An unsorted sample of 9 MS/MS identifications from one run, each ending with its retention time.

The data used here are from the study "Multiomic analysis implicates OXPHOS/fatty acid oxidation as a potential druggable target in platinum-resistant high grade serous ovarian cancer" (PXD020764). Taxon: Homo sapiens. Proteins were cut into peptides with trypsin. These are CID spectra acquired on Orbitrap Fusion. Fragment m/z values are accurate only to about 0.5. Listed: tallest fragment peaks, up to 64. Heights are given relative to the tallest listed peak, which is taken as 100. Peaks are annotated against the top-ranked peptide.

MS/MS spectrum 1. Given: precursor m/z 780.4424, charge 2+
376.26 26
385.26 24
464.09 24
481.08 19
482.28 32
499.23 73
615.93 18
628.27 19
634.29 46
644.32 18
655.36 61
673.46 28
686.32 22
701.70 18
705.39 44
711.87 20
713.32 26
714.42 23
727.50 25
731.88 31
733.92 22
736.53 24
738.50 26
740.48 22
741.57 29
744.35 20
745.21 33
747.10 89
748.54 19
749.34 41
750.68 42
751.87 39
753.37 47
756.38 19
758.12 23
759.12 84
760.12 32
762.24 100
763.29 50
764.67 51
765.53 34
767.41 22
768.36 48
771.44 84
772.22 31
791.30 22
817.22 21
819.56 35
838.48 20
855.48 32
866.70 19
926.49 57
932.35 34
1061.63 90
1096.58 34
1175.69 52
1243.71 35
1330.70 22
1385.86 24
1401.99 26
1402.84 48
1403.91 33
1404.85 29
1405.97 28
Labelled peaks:
385.26: y3
464.09: b2 or y8^2
499.23: y4
628.27: y5
634.29: b3
705.39: b4
741.57: y6
771.44: p-H2O^2
819.56: b5
838.48: y7-NH3
855.48: y7
926.49: y8
932.35: b6
1061.63: b7
1096.58: y9
1175.69: b8
1243.71: y10
1385.86: b10
First choice: [TMT6plex]-SFK[Acetyl]ANLENPIR
Estimated confidence: very high
Recorded at 71.2 min

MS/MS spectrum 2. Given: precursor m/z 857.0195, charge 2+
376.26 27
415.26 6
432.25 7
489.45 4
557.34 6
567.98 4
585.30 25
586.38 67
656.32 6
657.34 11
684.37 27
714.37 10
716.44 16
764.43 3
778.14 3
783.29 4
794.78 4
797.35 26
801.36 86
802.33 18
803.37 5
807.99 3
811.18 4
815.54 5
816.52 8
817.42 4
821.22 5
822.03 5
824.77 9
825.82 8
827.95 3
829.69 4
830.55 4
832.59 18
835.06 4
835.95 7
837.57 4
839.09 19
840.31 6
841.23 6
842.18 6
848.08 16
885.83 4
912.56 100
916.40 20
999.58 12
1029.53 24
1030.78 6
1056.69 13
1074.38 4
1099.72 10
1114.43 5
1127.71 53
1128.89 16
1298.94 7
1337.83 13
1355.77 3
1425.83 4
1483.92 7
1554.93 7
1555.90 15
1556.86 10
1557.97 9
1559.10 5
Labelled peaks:
376.26: y1
415.26: b2
489.45: y2
557.34: a3
585.30: b3
586.38: y3
656.32: a4
657.34: y4
684.37: b4
714.37: y5
797.35: b5
801.36: y6
802.33: y6 isotope
848.08: p-H2O^2
912.56: b6
916.40: y7
999.58: b7
1029.53: y8
1056.69: b8
1127.71: b9
1128.89: b9 isotope
1298.94: y10
1337.83: b11
First choice: [TMT6plex]-GQK[Acetyl]VLDSGAPIK[TMT6plex]
Estimated confidence: very high
Recorded at 59.8 min

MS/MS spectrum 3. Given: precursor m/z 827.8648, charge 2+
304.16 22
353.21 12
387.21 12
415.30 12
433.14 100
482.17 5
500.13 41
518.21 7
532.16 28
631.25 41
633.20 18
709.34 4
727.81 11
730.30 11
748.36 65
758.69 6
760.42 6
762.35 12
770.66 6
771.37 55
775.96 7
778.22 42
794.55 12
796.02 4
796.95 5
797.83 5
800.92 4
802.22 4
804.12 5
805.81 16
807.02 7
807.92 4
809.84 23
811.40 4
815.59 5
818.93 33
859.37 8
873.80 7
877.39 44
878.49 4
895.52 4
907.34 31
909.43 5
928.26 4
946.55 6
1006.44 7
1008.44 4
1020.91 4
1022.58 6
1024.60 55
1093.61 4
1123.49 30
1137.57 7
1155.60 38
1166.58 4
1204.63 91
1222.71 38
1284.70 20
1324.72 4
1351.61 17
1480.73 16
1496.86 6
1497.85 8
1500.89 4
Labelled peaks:
304.16: y2
353.21: b3-H2O
415.30: y3-H2O
433.14: y3
482.17: b4-H2O
500.13: b4
532.16: y4
631.25: b5
633.20: y5
727.81: y11^2
730.30: y6-H2O
748.36: y6
760.42: b6-H2O
762.35: y12-H2O^2
771.37: y12^2
778.22: b6
818.93: p-H2O^2
859.37: y7-H2O
877.39: y7
878.49: y7 isotope
907.34: b7
1006.44: y8-H2O
1022.58: b8
1024.60: y8
1123.49: b9
1137.57: y9-H2O
1155.60: y9
1204.63: b10-H2O
1222.71: b10
1284.70: y10
1351.61: b11
1480.73: b12
First choice: [Acetyl]-ASK[Acetyl]EMFEDTVEER
Estimated confidence: very high
Recorded at 76.9 min

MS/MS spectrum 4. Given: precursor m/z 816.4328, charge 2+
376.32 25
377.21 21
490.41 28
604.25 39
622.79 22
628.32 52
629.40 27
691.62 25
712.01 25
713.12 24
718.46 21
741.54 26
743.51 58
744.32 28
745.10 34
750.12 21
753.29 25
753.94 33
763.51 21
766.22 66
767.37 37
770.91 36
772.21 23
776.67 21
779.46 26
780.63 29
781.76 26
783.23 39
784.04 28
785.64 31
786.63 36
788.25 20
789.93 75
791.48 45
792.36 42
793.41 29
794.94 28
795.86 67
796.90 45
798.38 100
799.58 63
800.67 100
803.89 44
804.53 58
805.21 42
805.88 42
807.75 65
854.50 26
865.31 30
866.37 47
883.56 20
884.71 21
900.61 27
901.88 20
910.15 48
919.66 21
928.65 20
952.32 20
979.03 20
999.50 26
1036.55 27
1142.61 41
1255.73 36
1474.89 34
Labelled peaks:
490.41: b2
604.25: b3
628.32: y9^2
766.22: y5
807.75: p-H2O^2
865.31: y6
866.37: b5
1036.55: b6
1142.61: y8
1255.73: y9
First choice: [TMT6plex]-FINYVK[Acetyl]NC[Carbamidomethyl]FR
Estimated confidence: very high
Recorded at 110.9 min

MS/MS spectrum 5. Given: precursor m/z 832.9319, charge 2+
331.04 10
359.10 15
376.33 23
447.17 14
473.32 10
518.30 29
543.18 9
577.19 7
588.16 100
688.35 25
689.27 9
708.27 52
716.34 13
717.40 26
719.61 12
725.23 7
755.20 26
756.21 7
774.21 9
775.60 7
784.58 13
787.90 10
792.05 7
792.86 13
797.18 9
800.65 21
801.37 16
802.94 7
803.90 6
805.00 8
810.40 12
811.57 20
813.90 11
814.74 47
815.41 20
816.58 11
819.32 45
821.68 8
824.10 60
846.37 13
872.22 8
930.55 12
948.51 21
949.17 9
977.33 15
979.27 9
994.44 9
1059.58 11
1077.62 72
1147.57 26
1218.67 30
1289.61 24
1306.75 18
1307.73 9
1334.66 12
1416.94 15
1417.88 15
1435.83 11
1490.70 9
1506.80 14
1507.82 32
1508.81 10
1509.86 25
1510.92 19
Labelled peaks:
331.04: a1
359.10: b1
376.33: y1
447.17: y2
473.32: b2
518.30: y3
588.16: b3
688.35: y4
717.40: b4
819.32: y5
824.10: p-H2O^2
846.37: b5
930.55: y6-H2O
948.51: y6
977.33: b6
1059.58: y7-H2O
1077.62: y7
1147.57: b7
1218.67: b8
1289.61: b9
1306.75: y9
1307.73: y9 isotope
First choice: [TMT6plex]-ENDEEMK[Acetyl]AAK[TMT6plex]
Estimated confidence: very high
Recorded at 29.5 min

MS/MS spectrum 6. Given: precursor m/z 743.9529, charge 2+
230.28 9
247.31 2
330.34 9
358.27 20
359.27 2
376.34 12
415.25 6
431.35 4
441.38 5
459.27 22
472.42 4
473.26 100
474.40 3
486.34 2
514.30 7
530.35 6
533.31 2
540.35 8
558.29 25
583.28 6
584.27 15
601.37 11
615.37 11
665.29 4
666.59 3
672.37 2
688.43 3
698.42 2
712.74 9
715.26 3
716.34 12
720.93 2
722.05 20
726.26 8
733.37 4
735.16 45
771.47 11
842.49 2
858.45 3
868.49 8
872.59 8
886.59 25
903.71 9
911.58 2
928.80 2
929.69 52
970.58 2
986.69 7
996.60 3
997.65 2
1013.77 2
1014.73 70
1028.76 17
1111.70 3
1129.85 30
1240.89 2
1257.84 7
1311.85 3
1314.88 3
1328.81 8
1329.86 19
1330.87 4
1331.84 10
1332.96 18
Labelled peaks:
330.34: a1
358.27: b1
376.34: y1
431.35: a2
441.38: b2-H2O
459.27: b2
473.26: y2
474.40: y2 isotope
530.35: a3
540.35: b3-H2O
558.29: b3
583.28: y3-H2O
584.27: y3-NH3
601.37: y3
615.37: b4
688.43: a5
698.42: b5-H2O
716.34: b5
735.16: p-H2O^2
771.47: y4
868.49: b6-H2O
872.59: y5
886.59: b6
911.58: y6-H2O
929.69: y6
986.69: a7
996.60: b7-H2O
1014.73: b7
1028.76: y7
1129.85: y8
First choice: [TMT6plex]-QTVGTK[Acetyl]QPK[TMT6plex]
Estimated confidence: very high
Recorded at 19.9 min

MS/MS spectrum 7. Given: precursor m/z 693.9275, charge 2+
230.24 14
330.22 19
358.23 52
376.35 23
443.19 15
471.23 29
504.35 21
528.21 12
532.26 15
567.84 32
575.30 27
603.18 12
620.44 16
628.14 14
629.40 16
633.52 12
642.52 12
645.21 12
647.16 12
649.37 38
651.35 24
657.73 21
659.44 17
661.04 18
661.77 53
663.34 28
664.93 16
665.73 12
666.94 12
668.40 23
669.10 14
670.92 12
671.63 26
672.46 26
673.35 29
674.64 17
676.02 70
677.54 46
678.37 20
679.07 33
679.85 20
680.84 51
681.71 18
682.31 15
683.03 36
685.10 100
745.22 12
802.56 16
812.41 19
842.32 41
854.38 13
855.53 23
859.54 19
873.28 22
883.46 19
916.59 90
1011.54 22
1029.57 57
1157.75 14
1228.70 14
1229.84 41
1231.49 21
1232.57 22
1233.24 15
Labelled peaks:
330.22: a1
358.23: b1
376.35: y1
443.19: a2
471.23: b2
504.35: y2
528.21: b3
575.30: y3
685.10: p-H2O^2
802.56: y5
812.41: b6
855.53: a7
859.54: y6
883.46: b7
916.59: y7
1011.54: b8
1029.57: y8
First choice: [TMT6plex]-QIGGGK[Acetyl]AQK[TMT6plex]
Estimated confidence: very high
Recorded at 24.2 min

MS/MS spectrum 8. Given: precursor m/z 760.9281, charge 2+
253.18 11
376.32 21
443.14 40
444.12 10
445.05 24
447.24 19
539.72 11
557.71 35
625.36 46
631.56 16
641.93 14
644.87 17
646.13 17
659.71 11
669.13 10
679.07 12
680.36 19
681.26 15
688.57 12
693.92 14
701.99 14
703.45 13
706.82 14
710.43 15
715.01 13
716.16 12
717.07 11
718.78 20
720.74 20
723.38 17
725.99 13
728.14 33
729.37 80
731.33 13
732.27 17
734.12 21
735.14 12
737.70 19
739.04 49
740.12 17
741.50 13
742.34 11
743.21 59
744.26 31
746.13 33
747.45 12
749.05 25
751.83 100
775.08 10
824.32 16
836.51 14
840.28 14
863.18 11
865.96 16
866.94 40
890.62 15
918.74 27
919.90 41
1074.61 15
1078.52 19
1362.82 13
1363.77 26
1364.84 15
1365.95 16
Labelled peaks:
376.32: y1
443.14: a3
447.24: y2
729.37: y4-NH3
746.13: y4
751.83: p-H2O^2
890.62: y6
1074.61: b8
First choice: [TMT6plex]-GLAC[Carbamidomethyl]GSK[Acetyl]EAK[TMT6plex]
Estimated confidence: very high
Recorded at 30.6 min

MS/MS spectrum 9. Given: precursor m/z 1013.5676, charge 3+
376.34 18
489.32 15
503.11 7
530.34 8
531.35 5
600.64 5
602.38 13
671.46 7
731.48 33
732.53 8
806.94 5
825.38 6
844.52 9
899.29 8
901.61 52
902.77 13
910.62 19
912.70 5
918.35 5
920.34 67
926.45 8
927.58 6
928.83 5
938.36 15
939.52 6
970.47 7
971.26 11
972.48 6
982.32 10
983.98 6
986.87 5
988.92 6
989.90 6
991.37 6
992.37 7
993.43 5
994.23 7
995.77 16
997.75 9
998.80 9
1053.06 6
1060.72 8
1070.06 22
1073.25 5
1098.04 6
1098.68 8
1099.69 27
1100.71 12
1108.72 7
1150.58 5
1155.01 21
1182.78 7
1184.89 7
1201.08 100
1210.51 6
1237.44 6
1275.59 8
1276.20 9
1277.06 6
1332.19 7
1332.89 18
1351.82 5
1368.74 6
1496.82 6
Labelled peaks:
376.34: y1
489.32: y2
503.11: b2
602.38: y3
671.46: b4
731.48: y4
732.53: y4 isotope
844.52: y5
899.29: b6
901.61: y6
902.77: y6 isotope
920.34: y14^2
970.47: y15^2
997.75: y7-NH3
1060.72: b17-H2O^2
1098.04: b18^2
1099.69: b8
1100.71: b8 isotope
1155.01: b19^2
1182.78: b9-H2O
1275.59: b21^2
1332.19: b22^2
1368.74: b11
First choice: [TMT6plex]-C[Carbamidomethyl]IPALDSLTPANEDQK[Acetyl]IGIEIIK[TMT6plex]
Estimated confidence: very high
Recorded at 152.4 min